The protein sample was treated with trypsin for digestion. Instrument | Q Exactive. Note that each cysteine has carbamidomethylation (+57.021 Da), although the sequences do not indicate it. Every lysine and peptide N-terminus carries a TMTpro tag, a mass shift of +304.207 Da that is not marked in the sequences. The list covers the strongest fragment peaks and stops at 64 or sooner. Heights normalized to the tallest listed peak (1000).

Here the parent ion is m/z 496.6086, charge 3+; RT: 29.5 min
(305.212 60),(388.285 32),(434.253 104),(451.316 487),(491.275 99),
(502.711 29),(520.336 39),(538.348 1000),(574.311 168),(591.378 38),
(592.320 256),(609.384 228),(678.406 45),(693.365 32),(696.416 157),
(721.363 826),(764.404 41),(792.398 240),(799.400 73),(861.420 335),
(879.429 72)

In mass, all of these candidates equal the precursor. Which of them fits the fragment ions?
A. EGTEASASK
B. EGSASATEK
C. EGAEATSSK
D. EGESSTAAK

A; EGTEASASK. Matching b and y ions: 10 for A, 3 for B, 4 for C and 3 for D.

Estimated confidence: 0.90
Labelled peaks: intact tag (305.212) | b1+ (434.253) | y1+ (451.316) | b2+ (491.275) | y2-H2O+ (520.336) | y2+ (538.348) | b3-H2O+ (574.311) | y3-H2O+ (591.378) | b3+ (592.320) | y3+ (609.384) | y4-H2O+ (678.406) | a4+ (693.365) | y4+ (696.416) | b4+ (721.363) | a5+ (764.404) | b5+ (792.398) | b6-H2O+ (861.420) | b6+ (879.429)